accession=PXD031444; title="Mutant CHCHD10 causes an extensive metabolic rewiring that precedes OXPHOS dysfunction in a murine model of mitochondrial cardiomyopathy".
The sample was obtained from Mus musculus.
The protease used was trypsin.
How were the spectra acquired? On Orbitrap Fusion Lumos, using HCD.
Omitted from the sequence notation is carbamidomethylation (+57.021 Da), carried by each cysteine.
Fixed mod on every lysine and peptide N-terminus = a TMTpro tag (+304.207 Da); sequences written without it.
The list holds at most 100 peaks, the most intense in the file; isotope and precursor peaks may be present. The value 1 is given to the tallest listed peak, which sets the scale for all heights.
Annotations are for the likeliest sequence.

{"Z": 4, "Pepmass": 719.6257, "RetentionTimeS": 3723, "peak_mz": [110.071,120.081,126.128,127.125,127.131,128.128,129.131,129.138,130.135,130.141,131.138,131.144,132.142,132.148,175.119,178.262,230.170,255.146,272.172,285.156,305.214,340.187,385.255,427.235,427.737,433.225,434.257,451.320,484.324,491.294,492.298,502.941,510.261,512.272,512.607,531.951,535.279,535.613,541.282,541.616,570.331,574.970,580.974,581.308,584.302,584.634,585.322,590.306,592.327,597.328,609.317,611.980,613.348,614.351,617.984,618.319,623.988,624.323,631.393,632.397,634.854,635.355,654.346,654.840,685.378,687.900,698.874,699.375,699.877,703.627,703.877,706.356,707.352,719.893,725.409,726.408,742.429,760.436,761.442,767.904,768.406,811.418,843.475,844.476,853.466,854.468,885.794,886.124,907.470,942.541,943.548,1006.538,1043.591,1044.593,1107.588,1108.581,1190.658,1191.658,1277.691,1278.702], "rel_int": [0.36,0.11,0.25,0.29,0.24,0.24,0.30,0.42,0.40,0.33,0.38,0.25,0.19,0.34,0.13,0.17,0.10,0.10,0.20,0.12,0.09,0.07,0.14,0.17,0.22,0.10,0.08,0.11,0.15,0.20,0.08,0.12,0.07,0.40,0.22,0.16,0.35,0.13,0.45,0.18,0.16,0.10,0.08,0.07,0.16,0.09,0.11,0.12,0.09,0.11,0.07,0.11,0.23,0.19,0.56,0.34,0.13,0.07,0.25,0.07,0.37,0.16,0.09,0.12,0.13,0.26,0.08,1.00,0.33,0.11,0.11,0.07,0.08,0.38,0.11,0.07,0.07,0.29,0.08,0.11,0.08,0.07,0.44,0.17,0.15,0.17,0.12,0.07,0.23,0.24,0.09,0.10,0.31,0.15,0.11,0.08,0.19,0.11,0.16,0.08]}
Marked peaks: 175.119 = y1, 272.172 = y2, 385.255 = y3, 484.324 = y4, 631.393 = y5, 760.436 = y6, 907.470 = y7, 1006.538 = y8, 1107.588 = y9, 434.257 = b1, 707.352 = b4, 570.331 = b5²⁺, 634.854 = b6²⁺, 699.375 = b7²⁺, 767.904 = b8²⁺, 512.272 = b8³⁺, 811.418 = b9²⁺, 541.282 = b9³⁺, 590.306 = b10³⁺, 623.988 = b11³⁺, 255.146 = y2-NH3, 742.429 = y6-H2O, 843.475 = y7-CH4SO, 942.541 = y8-CH4SO, 1043.591 = y9-CH4SO, 1190.658 = y10-CH4SO, 1277.691 = y11-CH4SO, 703.627 = p-CH4SO⁴⁺, 110.071 = immonium H, 120.081 = immonium F, 305.214 = tag ion, 126.128 = reporter, 127.125 = reporter, 127.131 = reporter, 128.128 = reporter, 129.131 = reporter, 129.138 = reporter, 130.135 = reporter, 130.141 = reporter, 131.138 = reporter, 131.144 = reporter, 132.142 = reporter, 132.148 = reporter, 512.607 = b8³⁺ 13C, 541.616 = b9³⁺ 13C, 624.323 = b11³⁺ 13C, 632.397 = y5 13C, 635.355 = b6²⁺ 13C, 699.877 = b7²⁺ 13C, 703.877 = p-CH4SO⁴⁺ 13C, 761.442 = y6 13C, 768.406 = b8²⁺ 13C, 844.476 = y7-CH4SO 13C, 943.548 = y8-CH4SO 13C, 1044.593 = y9-CH4SO 13C, 1191.658 = y10-CH4SO 13C, 1278.702 = y11-CH4SO 13C
Sequence: ESGEKEEHSFTVM(ox)EFVLPR (confidence 99%)
Matched intensity: 66%
From protein: Murinoglobulin-1 (Mug1, P28665)
Taxon: Mus musculus
Measured neutral mass: 2874.474 Da